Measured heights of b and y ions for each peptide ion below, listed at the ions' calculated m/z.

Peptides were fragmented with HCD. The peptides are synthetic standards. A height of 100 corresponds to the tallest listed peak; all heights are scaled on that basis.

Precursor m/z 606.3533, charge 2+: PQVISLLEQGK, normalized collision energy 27
```
mz=204.1343 RelativeIntensity=9 assignment=y2
mz=226.1186 RelativeIntensity=100 assignment=b2
mz=325.1870 RelativeIntensity=63 assignment=b3
mz=332.1928 RelativeIntensity=14 assignment=y3
mz=438.2711 RelativeIntensity=20 assignment=b4
mz=461.2354 RelativeIntensity=11 assignment=y4
mz=525.3031 RelativeIntensity=6 assignment=b5
mz=557.8270 RelativeIntensity=6 assignment=y10++
mz=574.3195 RelativeIntensity=17 assignment=y5
mz=638.3872 RelativeIntensity=6 assignment=b6
mz=687.4036 RelativeIntensity=11 assignment=y6
mz=751.4713 RelativeIntensity=3 assignment=b7
mz=774.4356 RelativeIntensity=54 assignment=y7
mz=887.5197 RelativeIntensity=66 assignment=y8
mz=986.5881 RelativeIntensity=91 assignment=y9
mz=1114.6466 RelativeIntensity=14 assignment=y10
```

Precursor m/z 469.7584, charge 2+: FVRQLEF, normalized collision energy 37
```
mz=166.0863 RelativeIntensity=100 assignment=y1
mz=247.1441 RelativeIntensity=6 assignment=b2
mz=266.1555 RelativeIntensity=9 assignment=b4++
mz=403.2452 RelativeIntensity=43 assignment=b3
mz=531.3038 RelativeIntensity=57 assignment=b4
mz=644.3879 RelativeIntensity=39 assignment=b5
mz=692.3726 RelativeIntensity=26 assignment=y5
mz=773.4304 RelativeIntensity=39 assignment=b6
mz=791.4410 RelativeIntensity=12 assignment=y6
```

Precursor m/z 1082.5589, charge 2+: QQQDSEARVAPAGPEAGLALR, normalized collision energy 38
```
mz=175.1190 RelativeIntensity=100 assignment=y1
mz=257.1244 RelativeIntensity=20 assignment=b2
mz=288.2030 RelativeIntensity=7 assignment=y2
mz=359.2401 RelativeIntensity=10 assignment=y3
mz=529.3456 RelativeIntensity=17 assignment=y5
mz=600.3828 RelativeIntensity=56 assignment=y6
mz=689.4017 RelativeIntensity=8 assignment=y14++
mz=724.9202 RelativeIntensity=53 assignment=y15++
mz=789.4415 RelativeIntensity=9 assignment=y16++
mz=826.4781 RelativeIntensity=15 assignment=y8
mz=832.9576 RelativeIntensity=90 assignment=y17++
mz=883.4996 RelativeIntensity=24 assignment=y9
mz=943.4228 RelativeIntensity=11 assignment=b8
mz=954.5367 RelativeIntensity=18 assignment=y10
mz=1051.5895 RelativeIntensity=100 assignment=y11
mz=1113.5283 RelativeIntensity=16 assignment=b10
mz=1122.6266 RelativeIntensity=60 assignment=y12
mz=1221.6949 RelativeIntensity=34 assignment=y13
```

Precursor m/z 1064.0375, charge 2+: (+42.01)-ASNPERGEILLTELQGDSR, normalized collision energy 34
```
mz=175.1190 RelativeIntensity=9 assignment=y1
mz=201.0870 RelativeIntensity=2 assignment=b2
mz=262.1510 RelativeIntensity=100 assignment=y2
mz=315.1299 RelativeIntensity=3 assignment=b3
mz=377.1779 RelativeIntensity=2 assignment=y3
mz=434.1994 RelativeIntensity=3 assignment=y4
mz=555.2829 RelativeIntensity=1 assignment=b10++
mz=562.2579 RelativeIntensity=4 assignment=y5
mz=675.3420 RelativeIntensity=12 assignment=y6
mz=697.3264 RelativeIntensity=5 assignment=b6
mz=793.9285 RelativeIntensity=12 assignment=y14++
mz=804.3846 RelativeIntensity=3 assignment=y7
mz=883.3904 RelativeIntensity=6 assignment=b8
mz=905.4323 RelativeIntensity=6 assignment=y8
mz=906.9761 RelativeIntensity=8 assignment=y16++
mz=963.9976 RelativeIntensity=1 assignment=y17++
mz=996.4745 RelativeIntensity=6 assignment=b9
mz=1018.5164 RelativeIntensity=6 assignment=y9
mz=1109.5586 RelativeIntensity=6 assignment=b10
mz=1131.6005 RelativeIntensity=7 assignment=y10
mz=1222.6426 RelativeIntensity=4 assignment=b11
mz=1244.6844 RelativeIntensity=5 assignment=y11
mz=1323.6903 RelativeIntensity=3 assignment=b12
mz=1373.7271 RelativeIntensity=2 assignment=y12
mz=1430.7485 RelativeIntensity=7 assignment=y13
mz=1452.7329 RelativeIntensity=7 assignment=b13
mz=1565.8170 RelativeIntensity=2 assignment=b14
mz=1865.9240 RelativeIntensity=6 assignment=b17
```

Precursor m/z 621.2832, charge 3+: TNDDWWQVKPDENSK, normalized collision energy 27
```
mz=147.1128 RelativeIntensity=3 assignment=y1
mz=216.0979 RelativeIntensity=26 assignment=b2
mz=234.1448 RelativeIntensity=3 assignment=y2
mz=331.1248 RelativeIntensity=8 assignment=b3
mz=345.1587 RelativeIntensity=4 assignment=y6++
mz=348.1878 RelativeIntensity=3 assignment=y3
mz=409.2061 RelativeIntensity=14 assignment=y7++
mz=446.1518 RelativeIntensity=4 assignment=b4
mz=458.7404 RelativeIntensity=3 assignment=y8++
mz=477.2303 RelativeIntensity=6 assignment=y4
mz=522.7697 RelativeIntensity=12 assignment=y9++
mz=592.2573 RelativeIntensity=2 assignment=y5
mz=615.8093 RelativeIntensity=52 assignment=y10++
mz=632.2311 RelativeIntensity=2 assignment=b5
mz=689.3101 RelativeIntensity=42 assignment=y6
mz=708.8489 RelativeIntensity=40 assignment=y11++
mz=766.3624 RelativeIntensity=34 assignment=y12++
mz=814.8524 RelativeIntensity=4 assignment=b13++
mz=817.4050 RelativeIntensity=13 assignment=y7
mz=823.8759 RelativeIntensity=100 assignment=y13++
mz=880.8973 RelativeIntensity=24 assignment=y14++
mz=916.4734 RelativeIntensity=10 assignment=y8
mz=1044.5320 RelativeIntensity=6 assignment=y9
mz=1230.6113 RelativeIntensity=2 assignment=y10
```